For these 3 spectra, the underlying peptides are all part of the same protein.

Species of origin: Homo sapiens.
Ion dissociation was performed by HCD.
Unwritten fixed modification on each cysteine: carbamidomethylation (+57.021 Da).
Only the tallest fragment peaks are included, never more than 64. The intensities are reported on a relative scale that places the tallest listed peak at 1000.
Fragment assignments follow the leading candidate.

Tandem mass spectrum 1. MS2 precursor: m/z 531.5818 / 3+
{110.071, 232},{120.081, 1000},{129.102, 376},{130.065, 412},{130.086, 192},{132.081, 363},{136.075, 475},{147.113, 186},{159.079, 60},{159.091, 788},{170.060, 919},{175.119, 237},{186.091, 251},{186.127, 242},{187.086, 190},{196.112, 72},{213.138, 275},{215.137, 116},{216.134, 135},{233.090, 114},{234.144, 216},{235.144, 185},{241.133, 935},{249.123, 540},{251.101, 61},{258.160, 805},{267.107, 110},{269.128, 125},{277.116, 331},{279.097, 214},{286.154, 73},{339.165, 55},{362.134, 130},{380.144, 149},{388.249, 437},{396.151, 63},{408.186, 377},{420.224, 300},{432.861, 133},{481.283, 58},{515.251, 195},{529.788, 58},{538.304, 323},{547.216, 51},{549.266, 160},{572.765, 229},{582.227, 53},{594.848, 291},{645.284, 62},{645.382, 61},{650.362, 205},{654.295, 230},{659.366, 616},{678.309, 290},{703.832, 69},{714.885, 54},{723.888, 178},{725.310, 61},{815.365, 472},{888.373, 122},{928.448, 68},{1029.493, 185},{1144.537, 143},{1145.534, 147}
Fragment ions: 147.113 [y1 +K], 234.144 [y2 +S], 420.224 [y3 +W], 549.266 [y4 +E], 678.309 [y5 +E], 815.365 [y6 +H], 408.186 [y6++], 928.448 [y7 +L], 1029.493 [y8 +T], 515.251 [y8++], 1144.537 [y9 +D], 572.765 [y9++], 654.295 [y10++ +Y], 703.832 [y11++ +V], 286.154 [b2 +WV], 129.102 [y1-H2O], 130.086 [y1-NH3], 216.134 [y2-H2O], 645.284 [y10-H2O++], 258.160 [a2], 362.134 [internal YDT-H2O], 380.144 [internal YDT], 396.151 [internal HEE], 582.227 [internal HEEW], 110.071 [immonium H], 136.075 [immonium Y], 159.091 [immonium W], 1145.534 [y9 isotope]
Candidate: WVYDTLHEEWSK, probability 0.99

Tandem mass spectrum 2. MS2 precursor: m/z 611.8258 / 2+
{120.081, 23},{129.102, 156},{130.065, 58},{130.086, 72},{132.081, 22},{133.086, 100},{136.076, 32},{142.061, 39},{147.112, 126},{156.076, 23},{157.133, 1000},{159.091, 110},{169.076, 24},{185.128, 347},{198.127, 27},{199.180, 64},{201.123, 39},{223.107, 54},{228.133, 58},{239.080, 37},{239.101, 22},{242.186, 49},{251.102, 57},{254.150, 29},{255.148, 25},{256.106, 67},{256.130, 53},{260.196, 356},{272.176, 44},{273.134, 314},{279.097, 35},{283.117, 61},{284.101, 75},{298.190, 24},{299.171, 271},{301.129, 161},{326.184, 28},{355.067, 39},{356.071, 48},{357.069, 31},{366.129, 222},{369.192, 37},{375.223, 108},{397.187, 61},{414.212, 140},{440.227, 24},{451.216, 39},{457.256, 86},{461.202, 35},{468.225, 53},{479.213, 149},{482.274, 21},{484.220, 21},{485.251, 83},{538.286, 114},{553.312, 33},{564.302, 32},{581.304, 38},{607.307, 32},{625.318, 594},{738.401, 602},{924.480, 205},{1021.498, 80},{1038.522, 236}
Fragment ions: 147.112 [y1 +K], 260.196 [y2 +L], 375.223 [y3 +D], 538.286 [y4 +Y], 625.318 [y5 +S], 738.401 [y6 +I], 924.480 [y7 +W], 1038.522 [y8 +N], 185.128 [b2 +AI], 299.171 [b3 +N], 485.251 [b4 +W], 129.102 [y1-H2O], 130.086 [y1-NH3], 242.186 [y2-H2O], 607.307 [y5-H2O], 1021.498 [y8-NH3], 468.225 [b4-NH3], 581.304 [b5-NH3], 157.133 [a2], 457.256 [a4], 201.123 [internal IS], 223.107 [internal SY-CO], 228.133 [internal IN], 251.102 [internal SY], 273.134 [internal NW-CO], 279.097 [internal YD], 301.129 [internal NW], 366.129 [internal SYD], 414.212 [internal INW], 479.213 [internal ISYD], 136.076 [immonium Y], 159.091 [immonium W]
Candidate: AINWISYDLK, probability 0.99

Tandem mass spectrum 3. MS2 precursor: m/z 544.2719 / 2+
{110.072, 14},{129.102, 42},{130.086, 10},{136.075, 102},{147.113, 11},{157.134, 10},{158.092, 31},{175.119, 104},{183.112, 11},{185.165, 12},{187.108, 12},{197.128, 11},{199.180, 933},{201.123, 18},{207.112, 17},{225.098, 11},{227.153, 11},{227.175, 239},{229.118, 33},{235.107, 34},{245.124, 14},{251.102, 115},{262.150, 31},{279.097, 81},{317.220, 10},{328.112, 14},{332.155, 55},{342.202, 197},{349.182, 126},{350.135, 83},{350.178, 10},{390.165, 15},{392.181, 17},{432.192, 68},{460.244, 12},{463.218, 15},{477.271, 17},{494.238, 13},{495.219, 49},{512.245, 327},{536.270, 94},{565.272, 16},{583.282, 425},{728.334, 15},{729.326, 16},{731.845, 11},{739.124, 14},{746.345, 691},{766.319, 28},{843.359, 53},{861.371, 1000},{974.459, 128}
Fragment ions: 175.119 [y1 +R], 262.150 [y2 +S], 349.182 [y3 +S], 512.245 [y4 +Y], 583.282 [y5 +A], 746.345 [y6 +Y], 861.371 [y7 +D], 974.459 [y8 +L], 227.175 [b2 +LL], 342.202 [b3 +D], 158.092 [y1-NH3], 245.124 [y2-NH3], 332.155 [y3-NH3], 494.238 [y4-H2O], 495.219 [y4-NH3], 565.272 [y5-H2O], 728.334 [y6-H2O], 843.359 [y7-H2O], 199.180 [a2], 201.123 [internal LD-CO], 207.112 [internal YA-CO], 229.118 [internal LD], 235.107 [internal YA], 251.102 [internal YS], 279.097 [internal DY], 350.135 [internal DYA], 392.181 [internal LDY], 463.218 [internal LDYA], 136.075 [immonium Y]
Candidate: LLDYAYSSR, probability 0.99

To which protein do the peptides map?
Ectoderm-neural cortex protein 1 (ENC1, O14682).

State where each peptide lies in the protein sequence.
LLDYAYSSR (101-109), AINWISYDLK (214-223), WVYDTLHEEWSK (359-370).

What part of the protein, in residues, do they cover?
5% coverage, from 31 of 589 residues.